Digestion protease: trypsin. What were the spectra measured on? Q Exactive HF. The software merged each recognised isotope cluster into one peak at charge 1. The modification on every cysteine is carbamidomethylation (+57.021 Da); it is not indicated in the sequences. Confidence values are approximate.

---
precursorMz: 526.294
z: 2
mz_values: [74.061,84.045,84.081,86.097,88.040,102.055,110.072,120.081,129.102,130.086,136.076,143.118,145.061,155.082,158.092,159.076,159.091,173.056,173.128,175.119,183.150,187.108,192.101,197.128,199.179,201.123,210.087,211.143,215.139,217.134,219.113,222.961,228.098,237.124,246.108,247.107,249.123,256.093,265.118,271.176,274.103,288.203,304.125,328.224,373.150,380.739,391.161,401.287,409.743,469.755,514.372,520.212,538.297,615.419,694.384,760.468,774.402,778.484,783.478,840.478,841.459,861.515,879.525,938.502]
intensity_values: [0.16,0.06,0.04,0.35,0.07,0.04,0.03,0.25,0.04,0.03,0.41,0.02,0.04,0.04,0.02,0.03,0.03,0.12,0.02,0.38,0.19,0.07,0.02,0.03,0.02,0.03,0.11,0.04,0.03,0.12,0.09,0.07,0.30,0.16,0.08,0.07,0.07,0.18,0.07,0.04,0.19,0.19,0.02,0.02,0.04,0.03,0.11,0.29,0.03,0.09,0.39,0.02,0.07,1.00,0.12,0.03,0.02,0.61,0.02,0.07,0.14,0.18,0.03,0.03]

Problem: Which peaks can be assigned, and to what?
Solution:
  74.061 Imm-T
  86.097 Imm-L/I
  88.040 a1
  136.076 Imm-Y
  145.061 a2
  158.092 y1-NH3
  159.076 internal GT
  173.056 b2
  175.119 y1
  197.128 internal TL-H2O
  215.139 internal TL
  237.124 internal TY-CO
  246.108 a3
  247.107 internal TY-H2O
  256.093 b3-H2O
  265.118 internal TY
  271.176 y2-NH3
  274.103 b3
  288.203 y2
  328.224 internal TLI
  380.739 y6-H2O 2+
  401.287 y3
  514.372 y4
  520.212 b5-H2O
  615.419 y5
  760.468 y6-H2O
  778.484 y6
  861.515 y7-H2O
  879.525 y7

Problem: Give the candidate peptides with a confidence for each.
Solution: {"DGTYTLILR": "99%"}

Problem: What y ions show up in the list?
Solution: y1, y2, y3, y4, y5, y6 and y7.

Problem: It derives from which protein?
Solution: PCI domain-containing protein (BJF96_g4174, A0A2J8CM00), residues 434 to 442.

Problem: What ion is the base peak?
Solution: m/z 615.419: y5, the last 5 residues (TLILR), charge 1+.

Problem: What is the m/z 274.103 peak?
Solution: m/z 274.103 is b3: the first 3 residues (DGT), charge 1+.